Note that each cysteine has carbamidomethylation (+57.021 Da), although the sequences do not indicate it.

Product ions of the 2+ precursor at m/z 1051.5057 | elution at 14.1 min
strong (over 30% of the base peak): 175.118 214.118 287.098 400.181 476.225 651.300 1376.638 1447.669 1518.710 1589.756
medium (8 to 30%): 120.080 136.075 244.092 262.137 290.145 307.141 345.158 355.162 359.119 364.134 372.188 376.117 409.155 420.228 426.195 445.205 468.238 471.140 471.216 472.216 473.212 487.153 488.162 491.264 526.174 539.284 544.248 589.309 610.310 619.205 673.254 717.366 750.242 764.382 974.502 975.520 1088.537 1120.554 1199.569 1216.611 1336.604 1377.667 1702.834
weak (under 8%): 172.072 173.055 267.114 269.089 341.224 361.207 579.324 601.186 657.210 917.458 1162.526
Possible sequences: {"DGNLIAAACQNGSIQIWDR": 0.99}
Modified residues: only the fixed ones | Elemental formula: C88H140N28O30S | Monoisotopic mass: 2101.0011 Da | Mass error: -2.0 ppm | Matched intensity: 54% | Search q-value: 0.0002 | Stretches of unproven order: D1-G2, G12-I14
Peaks accounted for: 287.098 [b3], 1589.756 [y14], 1447.669 [y12], 1518.710 [y13], 214.118 [int. AAA], 175.118 [y1], 400.181 [b4], 1376.638 [y11], 476.225 [y3], 1088.537 [y9], 1216.611 [y10], 372.188 [a4], 974.502 [y8], 717.366 [y5], 589.309 [y4], 1199.569 [y10-NH3], 1702.834 [y15], 290.145 [y2], 173.055 [b2], 269.089 [b3-H2O], 172.072 [int. GN]

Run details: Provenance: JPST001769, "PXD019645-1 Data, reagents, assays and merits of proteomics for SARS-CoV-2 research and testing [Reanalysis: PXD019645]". Proteolysis: trypsin. Data acquired on Orbitrap Fusion Lumos.